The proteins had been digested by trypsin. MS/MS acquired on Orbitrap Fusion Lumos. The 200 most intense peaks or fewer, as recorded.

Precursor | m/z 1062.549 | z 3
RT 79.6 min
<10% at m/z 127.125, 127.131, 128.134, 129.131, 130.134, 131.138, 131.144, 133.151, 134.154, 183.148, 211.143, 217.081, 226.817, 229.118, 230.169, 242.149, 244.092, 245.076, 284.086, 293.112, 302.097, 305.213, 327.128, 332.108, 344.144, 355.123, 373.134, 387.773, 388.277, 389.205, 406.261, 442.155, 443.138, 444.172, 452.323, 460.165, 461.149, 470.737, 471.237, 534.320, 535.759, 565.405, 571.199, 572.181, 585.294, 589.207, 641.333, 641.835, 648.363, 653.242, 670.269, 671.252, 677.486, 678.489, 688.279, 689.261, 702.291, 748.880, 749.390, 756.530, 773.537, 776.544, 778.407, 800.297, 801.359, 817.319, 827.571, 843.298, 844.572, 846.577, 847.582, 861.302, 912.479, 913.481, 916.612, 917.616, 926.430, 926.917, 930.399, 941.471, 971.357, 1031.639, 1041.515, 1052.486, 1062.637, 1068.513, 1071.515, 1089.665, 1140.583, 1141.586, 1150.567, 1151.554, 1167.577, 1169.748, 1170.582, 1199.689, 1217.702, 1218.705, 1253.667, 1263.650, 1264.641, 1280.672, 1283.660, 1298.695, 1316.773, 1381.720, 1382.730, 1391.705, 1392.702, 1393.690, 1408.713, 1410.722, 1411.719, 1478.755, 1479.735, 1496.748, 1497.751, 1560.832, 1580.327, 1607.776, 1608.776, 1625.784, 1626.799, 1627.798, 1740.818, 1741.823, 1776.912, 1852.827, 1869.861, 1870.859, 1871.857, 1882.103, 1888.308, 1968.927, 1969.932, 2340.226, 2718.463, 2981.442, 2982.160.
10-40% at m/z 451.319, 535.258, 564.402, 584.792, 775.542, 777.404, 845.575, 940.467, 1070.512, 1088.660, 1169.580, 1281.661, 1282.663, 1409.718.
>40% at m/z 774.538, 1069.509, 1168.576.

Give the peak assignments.
451.319 y1 +K(tmtpro), 564.402 y2 +L, 677.486 y3 +L, 774.538 y4 +P, 387.773 y4^2, 845.575 y5 +A, 916.612 y6 +A, 1031.639 y7 +D, 1088.660 y8 +G, 1217.702 y9 +E, 1316.773 y10 +V, 1560.832 y12 +DE, 1776.912 y14 +SE, 406.261 b1 +(tmtpro)-T, 534.320 b2 +Q, 648.363 b3 +N, 777.404 b4 +E, 940.467 b5 +Y, 1069.509 b6 +E, 1168.576 b7 +V, 1281.661 b8 +I, 1409.718 b9 +Q, 1496.748 b10 +S, 1625.784 b11 +E, 1740.818 b12 +D, 1869.861 b13 +E, 1968.927 b14 +V, 756.530 y4-H2O, 1199.689 y9-H2O, 1052.486 b6-NH3, 1150.567 b7-H2O, 1151.554 b7-NH3, 1263.650 b8-H2O, 1264.641 b8-NH3, 1391.705 b9-H2O, 1392.702 b9-NH3, 1479.735 b10-NH3, 1607.776 b11-H2O, 1608.776 b11-NH3, 1852.827 b13-NH3, 1041.515 a6, 1140.583 a7, 1253.667 a8, 1381.720 a9, 183.148 internal PL-CO, 211.143 internal PL, 217.081 internal SE, 229.118 internal EV, 242.149 internal IQ, 244.092 internal NE, 245.076 internal ED, 284.086 internal EGD-H2O, 293.112 internal EY, 302.097 internal EGD, 332.108 internal SED, 344.144 internal DEV, 373.134 internal EGDA, 460.165 internal QSED, 461.149 internal SEDE, 305.213 intact tag, 127.125 reporter ion, 127.131 reporter ion, 128.134 reporter ion, 129.131 reporter ion, 130.134 reporter ion, 131.138 reporter ion, 131.144 reporter ion, 133.151 reporter ion, 134.154 reporter ion, 388.277 y4^2 13C, 452.323 y1 13C, 565.405 y2 13C, 678.489 y3 13C, 775.542 y4 13C, 776.544 y4 13C2, 778.407 b4 13C, 846.577 y5 13C, 847.582 y5 13C2, 917.616 y6 13C, 941.471 b5 13C, 1070.512 b6 13C, 1071.515 b6 13C2, 1089.665 y8 13C, 1141.586 a7 13C, 1169.580 b7 13C, 1170.582 b7 13C2, 1218.705 y9 13C, 1282.663 b8 13C, 1283.660 b8 13C2, 1382.730 a9 13C, 1410.722 b9 13C, 1411.719 b9 13C2, 1497.751 b10 13C, 1626.799 b11 13C, 1627.798 b11 13C2, 1741.823 b12 13C, 1870.859 b13 13C, 1871.857 b13 13C2, 1969.932 b14 13C

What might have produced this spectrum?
{"(tmtpro)-TQNEYEVIQSEDEVEGDAAPLLK(tmtpro)": 0.99}

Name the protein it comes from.
Uncharacterized protein (Bd3730, Q6MH33), residues 63 to 85.

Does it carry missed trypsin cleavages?
No, none.

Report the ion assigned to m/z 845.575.
The identity of the m/z 845.575 peak is y5: the last 5 residues (APLLK), charge 1+.